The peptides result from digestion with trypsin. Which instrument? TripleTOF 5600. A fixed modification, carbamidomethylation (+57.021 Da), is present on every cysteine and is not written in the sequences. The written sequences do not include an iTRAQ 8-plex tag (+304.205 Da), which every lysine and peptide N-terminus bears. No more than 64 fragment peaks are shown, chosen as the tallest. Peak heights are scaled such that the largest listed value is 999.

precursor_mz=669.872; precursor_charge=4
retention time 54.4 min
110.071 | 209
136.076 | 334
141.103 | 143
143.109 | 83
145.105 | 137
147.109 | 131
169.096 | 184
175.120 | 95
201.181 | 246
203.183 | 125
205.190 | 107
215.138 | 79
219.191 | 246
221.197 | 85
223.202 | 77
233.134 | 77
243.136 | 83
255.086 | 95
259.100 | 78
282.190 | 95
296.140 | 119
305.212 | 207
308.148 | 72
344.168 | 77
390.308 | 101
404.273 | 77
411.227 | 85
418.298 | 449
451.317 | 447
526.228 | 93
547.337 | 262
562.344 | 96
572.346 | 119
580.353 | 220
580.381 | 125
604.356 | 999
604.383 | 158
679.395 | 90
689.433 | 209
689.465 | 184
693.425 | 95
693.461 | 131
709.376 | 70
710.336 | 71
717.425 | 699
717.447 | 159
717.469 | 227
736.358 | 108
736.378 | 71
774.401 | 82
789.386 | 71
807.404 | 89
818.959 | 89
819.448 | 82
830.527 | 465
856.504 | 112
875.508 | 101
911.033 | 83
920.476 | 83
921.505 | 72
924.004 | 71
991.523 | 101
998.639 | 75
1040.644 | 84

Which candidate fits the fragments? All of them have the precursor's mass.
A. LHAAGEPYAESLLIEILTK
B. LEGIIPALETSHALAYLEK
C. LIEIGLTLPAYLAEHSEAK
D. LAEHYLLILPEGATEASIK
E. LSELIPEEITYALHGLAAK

LEGIIPALETSHALAYLEK, choice B. Matched b and y ions per candidate: 2 for A, 15 for B, 5 for C, 2 for D and 2 for E.

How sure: secure
Identified fragments: 110.071 = immonium H | 136.076 = immonium Y | 141.103 = PA-CO internal | 169.096 = PA internal | 215.138 = LE-CO internal | 243.136 = LE internal | 296.140 = SHA internal | 305.212 = tag ion | 390.308 = a_1 | 411.227 = PALE internal | 418.298 = b_1 | 451.317 = y_1 | 547.337 = b_2 | 562.344 = y_2-H2O | 580.353 = y_2 | 604.356 = b_3 | 693.461 = y_3 | 717.447 = b_4 | 774.401 = y_11-H2O++ | 818.959 = b_13++ | 819.448 = b_13++ iso1 | 830.527 = b_5 | 856.504 = y_4 | 875.508 = b_14++ | 911.033 = b_15++ | 924.004 = y_14++ | 998.639 = b_7 | 1040.644 = y_6